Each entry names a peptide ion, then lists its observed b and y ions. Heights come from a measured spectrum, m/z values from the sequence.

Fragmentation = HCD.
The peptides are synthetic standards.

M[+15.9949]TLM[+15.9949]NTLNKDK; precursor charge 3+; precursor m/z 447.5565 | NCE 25
```text
546.79 100 (y9 2+)
490.25 65 (y8 2+)
504.28 41 (y4)
597.31 31 (y10 2+)
617.36 22 (y5)
416.73 15 (y7 2+)
147.11 12 (y1)
249.09 9 (b2)
359.71 8 (y6 2+)
832.45 7 (y7)
262.14 6 (y2)
724.30 5 (b6)
718.41 3 (y6)
309.18 2 (y5 2+)
979.49 2 (y8)
```

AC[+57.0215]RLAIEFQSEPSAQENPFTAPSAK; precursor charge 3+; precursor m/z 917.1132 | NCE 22
```text
722.86 100 (y14 2+)
402.23 48 (y4)
1305.63 43 (b11)
1444.71 37 (y14)
818.44 27 (y8)
685.38 17 (b6)
473.27 17 (y5)
814.42 16 (b7)
932.48 16 (y9)
653.32 13 (b11 2+)
545.28 13 (b9 2+)
1061.53 13 (y10)
1189.58 10 (y11)
1089.55 10 (b9)
961.49 10 (b8)
588.80 9 (b10 2+)
966.45 9 (b17 2+)
909.43 8 (b16 2+)
574.32 8 (y6)
844.91 7 (b15 2+)
409.72 6 (y8 2+)
572.30 6 (b5)
1174.55 5 (b21 2+)
1260.62 5 (y12)
630.81 5 (y12 2+)
1176.58 5 (b10)
787.38 4 (y15 2+)
780.88 4 (b14 2+)
1347.65 4 (y13)
481.25 4 (b8 2+)
830.89 4 (y16 2+)
1139.03 3 (b20 2+)
968.46 3 (y18 2+)
595.30 3 (y11 2+)
701.84 3 (b12 2+)
501.26 3 (b4)
388.18 3 (b3)
745.36 2 (b13 2+)
894.92 2 (y17 2+)
466.75 2 (y9 2+)
147.11 2 (y1)
721.39 2 (y7)
1088.51 2 (b19 2+)
1660.78 2 (y16)
1560.75 2 (b14)
218.15 2 (y2)
1032.98 2 (y19 2+)
1573.75 1 (y15)
305.18 1 (y3)
1489.71 1 (b13)
407.72 1 (b7 2+)
1931.89 1 (b17)
1014.98 1 (b18 2+)
232.08 1 (b2)
```

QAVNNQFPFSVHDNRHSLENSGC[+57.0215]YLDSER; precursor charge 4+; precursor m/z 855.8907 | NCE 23
```text
873.73 100 (y22 3+)
922.75 62 (y23 3+)
1041.46 44 (y26 3+)
1074.49 40 (y27 3+)
1310.09 33 (y22 2+)
1003.45 31 (y25 3+)
200.10 27 (b2)
619.30 21 (y5)
299.17 21 (b3)
391.19 19 (y3)
965.44 19 (y24 3+)
1094.97 17 (y18 2+)
506.22 16 (y4)
968.93 16 (y16 2+)
782.37 14 (y6)
1086.45 12 (y9)
1026.45 9 (y17 2+)
802.38 9 (b7)
175.12 9 (y1)
1188.03 8 (y20 2+)
763.34 8 (y19 3+)
841.38 8 (y21 3+)
792.35 8 (y20 3+)
1200.49 7 (y10)
942.40 7 (y7)
730.32 6 (y18 3+)
999.42 6 (y8)
646.29 6 (y16 3+)
1144.51 6 (y19 2+)
1039.80 5 (b27 3+)
391.69 5 (y6 2+)
1098.17 5 (y28 3+)
1329.54 5 (y11)
527.26 5 (b5)
1383.62 4 (y23 2+)
413.21 4 (b4)
655.32 4 (b6)
1261.56 4 (y21 2+)
```

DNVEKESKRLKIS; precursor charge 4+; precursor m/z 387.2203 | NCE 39
```text
106.05 100 (y1)
230.08 38 (b2)
831.54 30 (y7)
219.13 29 (y2)
416.27 25 (y7 2+)
544.84 25 (y9 2+)
960.58 23 (y8)
480.80 21 (y8 2+)
609.36 21 (y10 2+)
616.41 11 (y5)
277.85 10 (y7 3+)
372.76 10 (y6 2+)
744.51 9 (y6)
347.23 6 (y3)
658.90 4 (y11 2+)
1088.68 3 (y9)
363.56 3 (y9 3+)
308.71 3 (y5 2+)
```

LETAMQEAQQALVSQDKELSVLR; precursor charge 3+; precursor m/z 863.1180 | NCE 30
```text
957.52 100 (y17 2+)
1021.55 91 (y18 2+)
1087.07 88 (y19 2+)
243.13 88 (b2)
893.00 84 (y16 2+)
1174.64 64 (y10)
1173.11 61 (y21 2+)
857.48 50 (y15 2+)
1122.59 45 (y20 2+)
344.18 39 (b3)
1273.71 29 (y11)
587.82 29 (y10 2+)
793.45 23 (y14 2+)
415.22 22 (b4)
729.42 20 (y13 2+)
1386.80 18 (y12)
637.36 16 (y11 2+)
693.90 16 (y12 2+)
844.53 15 (y7)
1457.83 13 (y13)
587.39 12 (y5)
474.30 12 (y4)
716.43 11 (y6)
175.12 11 (y1)
546.26 10 (b5)
674.32 7 (b6)
1237.63 6 (y22 2+)
1585.89 6 (y14)
288.20 6 (y2)
803.36 6 (b7)
387.27 4 (y3)
874.40 3 (b8)
422.77 3 (y7 2+)
1713.95 2 (y15)
1130.51 2 (b10)
1201.55 2 (b11)
1784.99 2 (y16)
1314.64 1 (b12)
1002.46 1 (b9)
544.31 1 (y9 2+)
```